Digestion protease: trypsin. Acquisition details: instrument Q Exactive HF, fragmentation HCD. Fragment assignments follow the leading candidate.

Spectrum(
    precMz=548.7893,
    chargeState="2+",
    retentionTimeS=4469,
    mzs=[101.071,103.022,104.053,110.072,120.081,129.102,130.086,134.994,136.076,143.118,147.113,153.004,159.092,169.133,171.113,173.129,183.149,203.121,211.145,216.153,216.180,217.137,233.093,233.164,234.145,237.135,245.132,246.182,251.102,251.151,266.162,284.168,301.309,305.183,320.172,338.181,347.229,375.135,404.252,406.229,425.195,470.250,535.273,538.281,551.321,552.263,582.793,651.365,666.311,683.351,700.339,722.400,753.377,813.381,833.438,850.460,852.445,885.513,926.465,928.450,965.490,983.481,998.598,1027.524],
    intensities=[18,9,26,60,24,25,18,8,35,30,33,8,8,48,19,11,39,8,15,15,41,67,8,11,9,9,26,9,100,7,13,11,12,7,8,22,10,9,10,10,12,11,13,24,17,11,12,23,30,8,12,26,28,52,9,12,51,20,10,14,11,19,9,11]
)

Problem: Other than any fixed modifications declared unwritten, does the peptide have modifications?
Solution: No, none.

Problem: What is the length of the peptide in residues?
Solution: Length: 10 residues.

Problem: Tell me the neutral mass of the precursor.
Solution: 1095.564 Da. Working: subtract the proton mass 1.00728 from the m/z, then multiply by 2.

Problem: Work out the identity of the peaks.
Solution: 147.113 (y1 +K); 234.145 (y2 +S); 347.229 (y3 +L); 404.252 (y4 +G); 551.321 (y5 +F); 753.377 (y7 +SD); 852.445 (y8 +V); 983.481 (y9 +M); 245.132 (b2 +IM); 129.102 (y1-H2O); 130.086 (y1-NH3); 217.137 (a2); 104.053 (M immonium); 120.081 (F immonium)

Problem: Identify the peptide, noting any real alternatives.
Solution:
  IMVSDFGLSK (99%)
Probably co-isolated: MDQAIIFCR [z=2] - 375.135 (b3); 425.195 (y3); 538.281 (y4); 651.365 (y5); 722.400 (y6); 850.460 (y7); 965.490 (y8)